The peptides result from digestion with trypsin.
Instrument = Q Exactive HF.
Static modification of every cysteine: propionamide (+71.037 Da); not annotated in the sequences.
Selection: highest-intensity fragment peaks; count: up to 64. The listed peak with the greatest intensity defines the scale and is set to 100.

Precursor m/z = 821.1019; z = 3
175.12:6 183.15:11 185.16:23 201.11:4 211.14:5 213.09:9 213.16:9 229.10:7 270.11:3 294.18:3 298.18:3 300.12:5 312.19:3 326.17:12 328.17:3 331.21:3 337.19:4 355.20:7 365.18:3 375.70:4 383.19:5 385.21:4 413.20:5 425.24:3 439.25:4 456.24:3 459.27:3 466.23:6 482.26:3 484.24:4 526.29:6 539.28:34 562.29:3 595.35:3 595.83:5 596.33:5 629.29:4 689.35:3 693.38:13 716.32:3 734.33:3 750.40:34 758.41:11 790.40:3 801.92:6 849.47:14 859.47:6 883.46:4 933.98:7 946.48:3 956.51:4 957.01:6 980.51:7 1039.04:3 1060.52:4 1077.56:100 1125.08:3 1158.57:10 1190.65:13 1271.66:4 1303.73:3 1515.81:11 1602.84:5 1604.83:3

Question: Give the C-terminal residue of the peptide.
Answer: Arginine, written R.

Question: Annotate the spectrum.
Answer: [(175.12, "y1"), (331.21, "y3"), (459.27, "y4"), (596.33, "y5"), (693.38, "y6"), (750.40, "y7"), (375.70, "y7++"), (849.47, "y8"), (425.24, "y8++"), (980.51, "y9"), (1077.56, "y10"), (539.28, "y10++"), (1190.65, "y11"), (595.83, "y11++"), (1303.73, "y12"), (1515.81, "y14"), (758.41, "y14++"), (1602.84, "y15"), (801.92, "y15++"), (883.46, "y16++"), (933.98, "y17++"), (1039.04, "y19++"), (1125.08, "y21++"), (213.16, "b2"), (385.21, "b4"), (482.26, "b5"), (595.35, "b6"), (946.48, "b9"), (1158.57, "b11"), (1271.66, "b12"), (1060.52, "y10-NH3"), (185.16, "a2"), (183.15, "internal-PI-CO"), (201.11, "internal-PM-CO"), (211.14, "internal-PI"), (213.09, "internal-PD"), (229.10, "internal-PM"), (270.11, "internal-N[+0.9840]GP"), (294.18, "internal-PIT-H2O"), (300.12, "internal-SPD"), (312.19, "internal-PIT"), (326.17, "internal-PDI"), (328.17, "internal-PMV"), (383.19, "internal-N[+0.9840]GPI"), (413.20, "internal-SPDI"), (439.25, "internal-PDIL"), (562.29, "internal-PITYS")]

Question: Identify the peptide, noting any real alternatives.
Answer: IVN[+0.9840]GPITYSPDILPMVGPHQGVR (98%)

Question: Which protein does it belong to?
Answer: Dimethylglycine dehydrogenase (DMGDH, F1MDJ6), residues 367 to 389.

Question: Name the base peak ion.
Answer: m/z 1077.56 = y10; the last 10 residues (PMVGPHQGVR), charge 1+.

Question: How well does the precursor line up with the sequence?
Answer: Theoretical m/z 821.1018; mass error +0.1 ppm.

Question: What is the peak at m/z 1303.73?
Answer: The peak at m/z 1303.73 is assigned to y12, which represents the last 12 residues (ILPMVGPHQGVR), charge 1+.